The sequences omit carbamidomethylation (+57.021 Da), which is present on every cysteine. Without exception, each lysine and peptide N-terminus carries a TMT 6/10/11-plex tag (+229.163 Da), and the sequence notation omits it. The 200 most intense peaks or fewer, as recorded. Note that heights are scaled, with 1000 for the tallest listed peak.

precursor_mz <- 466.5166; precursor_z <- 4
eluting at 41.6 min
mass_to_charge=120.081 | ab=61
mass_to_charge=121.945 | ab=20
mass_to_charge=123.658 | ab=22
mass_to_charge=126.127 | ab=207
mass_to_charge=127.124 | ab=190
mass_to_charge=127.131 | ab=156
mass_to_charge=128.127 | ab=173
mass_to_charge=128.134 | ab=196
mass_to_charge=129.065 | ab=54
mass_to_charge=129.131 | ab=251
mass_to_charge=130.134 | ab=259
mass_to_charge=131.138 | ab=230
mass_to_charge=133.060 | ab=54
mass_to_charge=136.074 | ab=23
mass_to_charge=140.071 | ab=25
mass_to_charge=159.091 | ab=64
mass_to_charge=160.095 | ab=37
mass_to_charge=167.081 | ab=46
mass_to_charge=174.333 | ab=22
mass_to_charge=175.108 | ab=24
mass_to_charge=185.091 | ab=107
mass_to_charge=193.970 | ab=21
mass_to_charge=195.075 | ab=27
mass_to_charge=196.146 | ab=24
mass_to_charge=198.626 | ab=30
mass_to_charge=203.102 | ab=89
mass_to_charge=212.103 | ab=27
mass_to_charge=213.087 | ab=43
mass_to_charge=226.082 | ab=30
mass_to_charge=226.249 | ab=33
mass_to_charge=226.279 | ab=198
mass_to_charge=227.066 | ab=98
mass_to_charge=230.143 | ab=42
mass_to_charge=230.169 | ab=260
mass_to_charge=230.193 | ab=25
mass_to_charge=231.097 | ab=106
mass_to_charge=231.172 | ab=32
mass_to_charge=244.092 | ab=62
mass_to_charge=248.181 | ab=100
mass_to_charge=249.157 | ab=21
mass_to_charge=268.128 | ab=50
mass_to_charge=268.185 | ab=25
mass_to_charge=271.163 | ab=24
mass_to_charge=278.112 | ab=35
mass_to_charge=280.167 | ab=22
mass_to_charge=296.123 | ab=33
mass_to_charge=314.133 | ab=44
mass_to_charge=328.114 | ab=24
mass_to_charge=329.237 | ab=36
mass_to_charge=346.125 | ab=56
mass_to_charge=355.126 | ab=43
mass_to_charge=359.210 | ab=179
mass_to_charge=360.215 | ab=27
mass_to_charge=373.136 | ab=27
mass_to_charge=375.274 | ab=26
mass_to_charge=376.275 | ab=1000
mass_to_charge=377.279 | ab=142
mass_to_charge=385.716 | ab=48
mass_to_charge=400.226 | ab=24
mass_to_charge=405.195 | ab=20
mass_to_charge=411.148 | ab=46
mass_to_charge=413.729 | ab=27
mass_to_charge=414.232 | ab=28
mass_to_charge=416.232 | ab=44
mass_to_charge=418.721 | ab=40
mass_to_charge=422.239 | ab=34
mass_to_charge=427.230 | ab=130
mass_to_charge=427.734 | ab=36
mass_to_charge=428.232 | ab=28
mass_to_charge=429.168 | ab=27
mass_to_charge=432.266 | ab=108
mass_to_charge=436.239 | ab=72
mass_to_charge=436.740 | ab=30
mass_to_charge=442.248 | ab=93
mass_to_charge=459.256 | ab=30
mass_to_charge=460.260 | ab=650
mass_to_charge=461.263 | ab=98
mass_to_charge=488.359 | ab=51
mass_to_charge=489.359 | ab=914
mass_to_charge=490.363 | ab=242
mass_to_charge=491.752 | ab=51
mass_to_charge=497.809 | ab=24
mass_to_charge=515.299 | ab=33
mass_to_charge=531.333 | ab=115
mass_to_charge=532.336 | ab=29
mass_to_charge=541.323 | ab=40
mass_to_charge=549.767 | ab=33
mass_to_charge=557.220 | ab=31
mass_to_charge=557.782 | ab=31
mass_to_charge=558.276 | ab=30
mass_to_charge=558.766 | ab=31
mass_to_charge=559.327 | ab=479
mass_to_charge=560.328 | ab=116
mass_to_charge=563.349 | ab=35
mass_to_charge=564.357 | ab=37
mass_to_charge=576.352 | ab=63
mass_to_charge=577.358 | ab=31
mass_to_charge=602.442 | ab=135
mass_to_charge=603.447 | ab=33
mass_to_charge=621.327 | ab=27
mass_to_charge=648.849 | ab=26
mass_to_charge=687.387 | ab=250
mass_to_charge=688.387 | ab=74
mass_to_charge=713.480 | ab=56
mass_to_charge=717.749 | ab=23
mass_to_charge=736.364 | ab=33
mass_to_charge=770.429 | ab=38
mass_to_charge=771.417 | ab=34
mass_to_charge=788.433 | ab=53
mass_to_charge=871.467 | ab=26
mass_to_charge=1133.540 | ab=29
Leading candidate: ETVQTTEDQILK (prob. 0.99)
Formula: C75[13C]8H141N17[15N]2O28; Precursor error: -1.6 ppm; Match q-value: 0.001; Protein: Vinculin (VCL, P18206)
Peak assignments:
mz,ion
376.275,y1
489.359,y2
602.442,y3
359.210,b1
460.260,b2
559.327,b3
687.387,b4
788.433,b5
1133.540,b8
713.480,y4-NH3
442.248,b2-H2O
770.429,b5-H2O
871.467,b6-H2O
432.266,a2
531.333,a3
175.108,TT-CO internal
185.091,TT-H2O internal
203.102,TT internal
213.087,TE-H2O internal
231.097,TE internal
244.092,DQ internal
328.114,TED-H2O internal
346.125,TED internal
355.126,EDQ-H2O internal
373.136,EDQ internal
230.169,tag ion
126.127,tag reporter
127.124,tag reporter
127.131,tag reporter
128.127,tag reporter
128.134,tag reporter
129.131,tag reporter
130.134,tag reporter
131.138,tag reporter
231.172,tag ion M+1
360.215,b1 M+1
377.279,y1 M+1
461.263,b2 M+1
490.363,y2 M+1
532.336,a3 M+1
560.328,b3 M+1
603.447,y3 M+1
688.387,b4 M+1

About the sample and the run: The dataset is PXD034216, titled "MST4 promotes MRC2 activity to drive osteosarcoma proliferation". Source species: Homo sapiens. Sample details: strain: SaOS-2; material: osteosarcoma cells; tmt mix: MST4 overexpression and empty vector control, three replicates each. Enzyme used for proteolysis: trypsin. MS instrument: Orbitrap Fusion | fragmentation: HCD.